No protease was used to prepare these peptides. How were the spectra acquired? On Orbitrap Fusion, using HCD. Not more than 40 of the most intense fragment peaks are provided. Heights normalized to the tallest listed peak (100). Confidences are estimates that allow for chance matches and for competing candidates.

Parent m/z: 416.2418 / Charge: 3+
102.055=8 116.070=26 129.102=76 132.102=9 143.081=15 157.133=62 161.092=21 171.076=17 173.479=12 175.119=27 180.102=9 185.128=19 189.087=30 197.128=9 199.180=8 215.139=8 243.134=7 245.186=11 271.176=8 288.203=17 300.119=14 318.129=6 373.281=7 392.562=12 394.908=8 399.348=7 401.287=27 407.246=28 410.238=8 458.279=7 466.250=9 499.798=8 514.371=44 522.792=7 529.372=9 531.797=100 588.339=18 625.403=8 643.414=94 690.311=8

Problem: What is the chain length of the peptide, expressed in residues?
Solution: Number of residues: 11.

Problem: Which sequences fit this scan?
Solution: ALM(+15.99)KEEGVKLL
Assignment confidence: 99%
Next best: none found

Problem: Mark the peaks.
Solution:
ion	m/z
immonium E	102.06
y1	132.10
a2	157.13
b2	185.13
y2	245.19
y3	373.28
y10³⁺	392.56
precursor-CH4SO³⁺	394.91
precursor-H2O³⁺	410.24
y8²⁺	458.28
y9-CH4SO²⁺	499.80
y9-H2O²⁺	522.79
y5	529.37
y9²⁺	531.80
y10²⁺	588.34